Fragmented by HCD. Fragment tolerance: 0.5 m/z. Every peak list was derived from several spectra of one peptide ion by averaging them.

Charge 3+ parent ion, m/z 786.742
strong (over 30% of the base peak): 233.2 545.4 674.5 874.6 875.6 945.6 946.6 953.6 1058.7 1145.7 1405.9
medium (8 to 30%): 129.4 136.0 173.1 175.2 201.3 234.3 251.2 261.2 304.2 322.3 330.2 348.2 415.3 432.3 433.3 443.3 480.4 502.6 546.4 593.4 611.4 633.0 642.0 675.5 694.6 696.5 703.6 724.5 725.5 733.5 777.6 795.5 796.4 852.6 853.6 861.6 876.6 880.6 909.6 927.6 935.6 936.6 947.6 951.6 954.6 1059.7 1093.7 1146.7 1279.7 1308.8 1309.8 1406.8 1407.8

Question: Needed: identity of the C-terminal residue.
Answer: Arginine, R.

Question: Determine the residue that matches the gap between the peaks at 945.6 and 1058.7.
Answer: A difference of 113.1 is observed; it matches leucine or isoleucine (L/I), residue mass 113.1.

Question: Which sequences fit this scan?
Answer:
1) LHAASMLAGTPYSLASLELQER: 0.99

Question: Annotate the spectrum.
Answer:
- y1, 175.2
- b2-H2O, 233.2
- b2, 251.2
- y2, 304.2
- b3, 322.3
- y3-NH3, 415.3
- y3, 432.3
- y3 isotope, 433.3
- b5, 480.4
- y4, 545.4
- y4 isotope, 546.4
- b6-H2O, 593.4
- b6, 611.4
- b13-H2O 2+, 642.0
- y5, 674.5
- y5 isotope, 675.5
- y12-H2O 2+, 694.6
- a7, 696.5
- y12 2+, 703.6
- b7, 724.5
- b7 isotope, 725.5
- b8, 795.5
- b8 isotope, 796.4
- b9, 852.6
- b9 isotope, 853.6
- y7, 874.6
- y7 isotope, 875.6
- y8-H2O, 927.6
- b10-H2O, 935.6
- b10-H2O isotope, 936.6
- y8, 945.6
- y8 isotope, 946.6
- b10, 953.6
- b10 isotope, 954.6
- y9, 1058.7
- y9 isotope, 1059.7
- y10, 1145.7
- y10 isotope, 1146.7
- y11, 1308.8
- y11 isotope, 1309.8
- y12, 1405.9
- y12 isotope, 1406.8

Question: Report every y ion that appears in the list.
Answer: y1, y2, y3, y4, y5, y7, y8, y9, y10, y11 and y12.

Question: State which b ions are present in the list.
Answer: b2, b3, b5, b6, b7, b8, b9 and b10.

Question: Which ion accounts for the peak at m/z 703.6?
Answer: The m/z 703.6 peak is y12 2+, meaning the last 12 residues (PYSLASLELQER), charge 2+.